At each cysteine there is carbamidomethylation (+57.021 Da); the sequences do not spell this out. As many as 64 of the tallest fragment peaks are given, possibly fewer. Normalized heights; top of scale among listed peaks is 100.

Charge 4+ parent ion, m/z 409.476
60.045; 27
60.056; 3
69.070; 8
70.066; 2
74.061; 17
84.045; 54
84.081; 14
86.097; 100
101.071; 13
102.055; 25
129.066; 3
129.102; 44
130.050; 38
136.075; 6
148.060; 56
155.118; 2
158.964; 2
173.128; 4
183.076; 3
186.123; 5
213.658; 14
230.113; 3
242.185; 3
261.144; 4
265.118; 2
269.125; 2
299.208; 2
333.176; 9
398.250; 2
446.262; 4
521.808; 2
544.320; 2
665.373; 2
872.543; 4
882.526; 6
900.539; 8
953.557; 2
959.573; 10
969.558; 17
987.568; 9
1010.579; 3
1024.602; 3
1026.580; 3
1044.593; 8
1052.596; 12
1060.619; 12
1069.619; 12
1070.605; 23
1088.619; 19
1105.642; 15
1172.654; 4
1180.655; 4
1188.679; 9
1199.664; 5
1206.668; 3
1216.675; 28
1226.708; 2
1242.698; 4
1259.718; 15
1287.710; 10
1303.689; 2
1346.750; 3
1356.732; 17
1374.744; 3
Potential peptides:
#1 RAKRTLSSSTQASIE (toss-up)
#2 RAKRTLSSSTQASLE (toss-up)
Mass alone cannot separate the I and L versions.
Measured neutral mass: 1633.875 Da
Annotation under the best match: 60.045 (immonium S), 74.061 (immonium T), 84.045 (immonium E-H2O), 84.081 (immonium K-NH3), 86.097 (immonium L/I), 101.071 (immonium Q), 102.055 (immonium E), 130.050 (y1-H2O), 148.060 (y1), 230.113 (int. TQ), 261.144 (y2), 398.250 (b7-H2O 2+), 872.543 (a8), 882.526 (b8-H2O), 900.539 (b8), 959.573 (a9), 969.558 (b9-H2O), 987.568 (b9), 1060.619 (a10), 1070.605 (b10-H2O), 1088.619 (b10), 1188.679 (a11), 1216.675 (b11), 1259.718 (a12), 1287.710 (b12), 1346.750 (a13), 1356.732 (b13-H2O), 1374.744 (b13)

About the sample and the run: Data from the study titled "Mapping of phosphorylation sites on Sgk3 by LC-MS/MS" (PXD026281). The biological material was derived from Homo sapiens. Sample conditions: strain: Sf9 insect cells (expression host); material: purified recombinant Sgk3 protein; extract: GluC digest. The digest was prepared with Glu-C. The mass spectrometer was Q Exactive. Fragment m/z values are singly charged equivalents where a charge could be assigned, and as recorded otherwise.